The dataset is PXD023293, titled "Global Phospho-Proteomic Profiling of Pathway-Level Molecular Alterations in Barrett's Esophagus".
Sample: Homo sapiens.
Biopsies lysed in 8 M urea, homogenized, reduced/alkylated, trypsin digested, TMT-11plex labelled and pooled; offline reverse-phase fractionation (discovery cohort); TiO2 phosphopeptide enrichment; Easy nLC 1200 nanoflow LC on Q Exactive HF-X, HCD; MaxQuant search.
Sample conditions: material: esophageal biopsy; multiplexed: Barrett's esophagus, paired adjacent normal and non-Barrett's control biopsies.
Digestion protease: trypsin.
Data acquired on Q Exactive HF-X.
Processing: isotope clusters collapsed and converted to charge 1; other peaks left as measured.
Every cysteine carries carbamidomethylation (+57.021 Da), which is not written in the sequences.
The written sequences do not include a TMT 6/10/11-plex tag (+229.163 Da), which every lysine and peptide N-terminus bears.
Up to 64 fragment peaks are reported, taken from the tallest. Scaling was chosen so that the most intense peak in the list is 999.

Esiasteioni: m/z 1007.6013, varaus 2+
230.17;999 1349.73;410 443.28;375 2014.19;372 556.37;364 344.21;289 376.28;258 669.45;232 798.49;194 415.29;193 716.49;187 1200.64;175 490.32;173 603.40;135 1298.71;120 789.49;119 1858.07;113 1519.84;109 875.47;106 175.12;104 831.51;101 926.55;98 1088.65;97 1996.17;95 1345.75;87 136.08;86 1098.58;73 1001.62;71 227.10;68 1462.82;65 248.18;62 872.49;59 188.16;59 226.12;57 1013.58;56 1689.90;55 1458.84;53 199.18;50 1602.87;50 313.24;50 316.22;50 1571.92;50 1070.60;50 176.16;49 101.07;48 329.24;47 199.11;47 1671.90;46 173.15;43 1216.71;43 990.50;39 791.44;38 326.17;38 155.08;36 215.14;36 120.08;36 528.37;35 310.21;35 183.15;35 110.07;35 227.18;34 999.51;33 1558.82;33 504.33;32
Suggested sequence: NVLLEQSGIDILNK - confident, 99%
Modifications: only the fixed ones
Formula: C84[13C]8H158N20[15N]2O27
Calculated mass: 2013.1876 Da
Mass error: +0.2 ppm
Matched intensity: 65%
Organism: Homo sapiens
Peaks accounted for:
ion	m/z
y1+	376.28
y2+	490.32
y3+	603.40
y4+	716.49
y5+	831.51
y7+	1001.62
y8+	1088.65
y9+	1216.71
y10+	1345.75
y11+	1458.84
y12+	1571.92
b1+	344.21
b2+	443.28
b3+	556.37
b4+	669.45
b5+	798.49
b6+	926.55
b7+	1013.58
b8+	1070.60
b10+	1298.71
a1+	316.22
a2+	415.29
a3+	528.37
p+	2014.19
internal LL-CO	199.18
internal LL	227.18
immonium Q	101.07
whole tag	230.17